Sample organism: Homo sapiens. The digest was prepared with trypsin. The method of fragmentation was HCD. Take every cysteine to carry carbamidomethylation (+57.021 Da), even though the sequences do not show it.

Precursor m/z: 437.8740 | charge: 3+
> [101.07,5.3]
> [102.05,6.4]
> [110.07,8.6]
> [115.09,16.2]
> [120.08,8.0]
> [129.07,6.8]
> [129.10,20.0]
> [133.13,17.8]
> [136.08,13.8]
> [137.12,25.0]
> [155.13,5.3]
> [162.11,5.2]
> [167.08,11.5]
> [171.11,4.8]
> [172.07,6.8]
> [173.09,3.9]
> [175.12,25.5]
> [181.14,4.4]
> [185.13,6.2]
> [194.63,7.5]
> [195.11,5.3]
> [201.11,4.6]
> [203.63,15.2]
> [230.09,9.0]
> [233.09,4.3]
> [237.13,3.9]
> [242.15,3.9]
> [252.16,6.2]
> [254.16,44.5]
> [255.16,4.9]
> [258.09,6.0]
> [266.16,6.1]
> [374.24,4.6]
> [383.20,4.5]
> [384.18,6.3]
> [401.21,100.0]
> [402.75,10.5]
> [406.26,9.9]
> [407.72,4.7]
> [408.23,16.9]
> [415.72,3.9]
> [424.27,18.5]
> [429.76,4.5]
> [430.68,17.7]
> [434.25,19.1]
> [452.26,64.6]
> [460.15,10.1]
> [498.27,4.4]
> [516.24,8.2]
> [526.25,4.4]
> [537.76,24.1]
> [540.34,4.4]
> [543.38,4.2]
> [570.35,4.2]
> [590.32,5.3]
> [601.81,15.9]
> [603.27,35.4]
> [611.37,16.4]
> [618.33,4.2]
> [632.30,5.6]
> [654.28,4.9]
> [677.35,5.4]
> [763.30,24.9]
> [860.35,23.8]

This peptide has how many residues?
11 residues in total.

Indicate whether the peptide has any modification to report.
No, nothing to report.

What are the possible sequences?
RPPTPCSDPER
Probability correct: 0.99
Other candidates: n/a

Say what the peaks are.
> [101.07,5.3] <?>
> [102.05,6.4] <Imm-E>
> [110.07,8.6] <?>
> [115.09,16.2] <?>
> [120.08,8.0] <?>
> [129.07,6.8] <?>
> [129.10,20.0] <?>
> [133.13,17.8] <?>
> [136.08,13.8] <?>
> [137.12,25.0] <?>
> [155.13,5.3] <?>
> [162.11,5.2] <?>
> [167.08,11.5] <?>
> [171.11,4.8] <?>
> [172.07,6.8] <?>
> [173.09,3.9] <?>
> [175.12,25.5] <y(1)>
> [181.14,4.4] <?>
> [185.13,6.2] <?>
> [194.63,7.5] <?>
> [195.11,5.3] <internal PP>
> [201.11,4.6] <y(3)(2+)>
> [203.63,15.2] <?>
> [230.09,9.0] <internal PC-CO>
> [233.09,4.3] <?>
> [237.13,3.9] <b(2)-NH3>
> [242.15,3.9] <?>
> [252.16,6.2] <?>
> [254.16,44.5] <b(2)>
> [255.16,4.9] <?>
> [258.09,6.0] <internal PC>
> [266.16,6.1] <b(5)-H2O(2+)>
> [374.24,4.6] <?>
> [383.20,4.5] <y(3)-H2O>
> [384.18,6.3] <y(3)-NH3>
> [401.21,100.0] <y(3)>
> [402.75,10.5] <?>
> [406.26,9.9] <?>
> [407.72,4.7] <?>
> [408.23,16.9] <?>
> [415.72,3.9] <?>
> [424.27,18.5] <a(4)>
> [429.76,4.5] <?>
> [430.68,17.7] <y(7)(2+)>
> [434.25,19.1] <b(4)-H2O>
> [452.26,64.6] <b(4)>
> [460.15,10.1] <internal PCSD>
> [498.27,4.4] <?>
> [516.24,8.2] <y(4)>
> [526.25,4.4] <?>
> [537.76,24.1] <?>
> [540.34,4.4] <?>
> [543.38,4.2] <?>
> [570.35,4.2] <?>
> [590.32,5.3] <?>
> [601.81,15.9] <?>
> [603.27,35.4] <y(5)>
> [611.37,16.4] <?>
> [618.33,4.2] <?>
> [632.30,5.6] <?>
> [654.28,4.9] <?>
> [677.35,5.4] <?>
> [763.30,24.9] <y(6)>
> [860.35,23.8] <y(7)>

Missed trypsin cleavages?
Zero missed sites.

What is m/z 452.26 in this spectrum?
m/z 452.26 is labelled b(4), which refers to the first 4 residues (RPPT), charge 1+.